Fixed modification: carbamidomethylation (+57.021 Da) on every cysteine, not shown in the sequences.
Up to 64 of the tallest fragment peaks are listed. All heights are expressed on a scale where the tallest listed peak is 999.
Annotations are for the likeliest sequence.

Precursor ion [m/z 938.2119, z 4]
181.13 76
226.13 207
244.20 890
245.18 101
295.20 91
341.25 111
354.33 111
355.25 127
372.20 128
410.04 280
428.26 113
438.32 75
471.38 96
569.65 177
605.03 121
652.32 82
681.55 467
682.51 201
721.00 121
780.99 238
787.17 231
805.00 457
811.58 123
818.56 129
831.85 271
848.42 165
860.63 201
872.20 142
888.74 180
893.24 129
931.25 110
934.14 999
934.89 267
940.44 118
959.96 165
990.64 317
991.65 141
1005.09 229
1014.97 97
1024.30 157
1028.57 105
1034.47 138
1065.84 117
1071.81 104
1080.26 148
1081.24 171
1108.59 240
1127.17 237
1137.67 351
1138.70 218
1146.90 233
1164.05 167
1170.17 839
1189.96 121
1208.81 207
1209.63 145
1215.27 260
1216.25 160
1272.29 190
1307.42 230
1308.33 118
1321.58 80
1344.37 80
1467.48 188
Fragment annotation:
ion	m/z
y2+	244.20
b3-H2O+	295.20
y3-H2O+	354.33
y3-NH3+	355.25
y3+	372.20
y7++	410.04
b4+	428.26
y4+	471.38
y10++	569.65
y11++	605.03
b6+	652.32
y6+	681.55
y6+ iso1	682.51
b21+++	721.00
y7+	818.56
a8+ or b25+++	848.42
p-H2O++++	934.14
y9+	990.64
y9+ iso1	991.65
b21-H2O++	1071.81
y32+++	1108.59
b33+++	1127.17
y10+	1137.67
y10+ iso1	1138.70
y33+++	1146.90
y11+	1208.81
y11+ iso1	1209.63
b24++	1215.27
b26++	1307.42
Leading candidate: SPQN(deam)SHSHSTPSSSVRPNSPSPTALAFGDHPIVQPK [60%]; or SPQNSHSHSTPSSSVRPN(deam)SPSPTALAFGDHPIVQPK [20%]
Localization is not certain.
Measured neutral mass: 3748.818 Da

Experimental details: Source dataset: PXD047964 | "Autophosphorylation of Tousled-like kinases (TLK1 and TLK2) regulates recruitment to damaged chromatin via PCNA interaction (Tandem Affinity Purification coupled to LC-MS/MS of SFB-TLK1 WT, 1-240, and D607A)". Sample organism: Homo sapiens. Sample conditions: strain: HEK293T; material: cells; treatment: tandem affinity purification with SFB-TLK1 bait; extract: streptavidin and S-protein affinity purified complexes. Proteins were cut into peptides with trypsin. Instrument used: Orbitrap Fusion Lumos. Fragment tolerance: 0.5 m/z.